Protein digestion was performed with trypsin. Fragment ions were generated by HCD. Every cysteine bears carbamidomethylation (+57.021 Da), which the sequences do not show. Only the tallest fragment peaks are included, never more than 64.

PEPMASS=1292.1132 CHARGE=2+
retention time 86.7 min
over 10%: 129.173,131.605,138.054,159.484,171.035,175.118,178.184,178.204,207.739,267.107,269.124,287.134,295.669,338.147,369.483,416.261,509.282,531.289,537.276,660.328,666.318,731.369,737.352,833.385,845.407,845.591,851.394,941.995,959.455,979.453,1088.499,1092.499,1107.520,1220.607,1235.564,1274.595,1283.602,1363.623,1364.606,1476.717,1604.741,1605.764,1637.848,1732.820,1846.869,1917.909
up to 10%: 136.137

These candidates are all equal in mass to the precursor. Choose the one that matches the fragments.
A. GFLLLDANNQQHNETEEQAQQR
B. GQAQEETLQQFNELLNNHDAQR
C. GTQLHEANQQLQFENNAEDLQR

C. Matched b and y ions per candidate: 1 for A, 1 for B and 24 for C.

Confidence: firm
Peak annotations: 175.118 y1, 267.107 int(HE), 269.124 b3-H2O, 287.134 b3, 338.147 int(HEA), 416.261 y3, 509.282 a5, 531.289 y4, 537.276 b5, 660.328 y5, 666.318 b6, 731.369 y6, 737.352 b7, 833.385 b8-H2O, 845.407 y7, 851.394 b8, 959.455 y8, 979.453 b9, 1088.499 y9, 1092.499 y18^2+, 1107.520 b10, 1220.607 b11, 1235.564 y10, 1283.602 precursor-NH3^2+, 1363.623 y11, 1476.717 y12, 1604.741 y13, 1732.820 y14, 1846.869 y15, 1917.909 y16